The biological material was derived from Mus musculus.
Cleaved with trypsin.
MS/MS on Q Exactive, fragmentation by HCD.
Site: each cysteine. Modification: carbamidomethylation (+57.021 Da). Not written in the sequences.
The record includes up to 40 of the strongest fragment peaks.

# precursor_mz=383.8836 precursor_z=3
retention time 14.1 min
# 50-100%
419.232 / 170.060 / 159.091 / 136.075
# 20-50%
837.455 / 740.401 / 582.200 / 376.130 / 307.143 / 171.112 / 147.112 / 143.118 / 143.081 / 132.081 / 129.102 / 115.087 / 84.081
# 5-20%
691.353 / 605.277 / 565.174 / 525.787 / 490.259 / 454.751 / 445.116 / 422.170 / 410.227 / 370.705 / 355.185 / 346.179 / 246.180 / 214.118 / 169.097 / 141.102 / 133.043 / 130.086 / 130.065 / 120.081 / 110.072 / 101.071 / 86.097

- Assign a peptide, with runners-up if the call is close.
  VAAAPPRQPDK
Confidence in the match: 0.99
Other candidates: none

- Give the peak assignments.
  immonium K-NH3: 84.081
immonium Q: 101.071
y1-H2O: 129.102
y1-NH3: 130.086
a2: 143.118
y1: 147.112
b2: 171.112
internal AAA: 214.118
y6++: 370.705
y7-H2O++: 410.227
y7++: 419.232
y8++: 454.751
y10++: 525.787
internal PPRQPD: 691.353
y6: 740.401
y7: 837.455

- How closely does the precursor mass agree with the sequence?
  The error is -1.1 ppm relative to the theoretical m/z of 383.8840.

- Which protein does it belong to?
  Cdc42 effector protein 4 (Cdc42ep4, Q9JM96), residues 324 to 334.

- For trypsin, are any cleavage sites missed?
  1 altogether: after R7.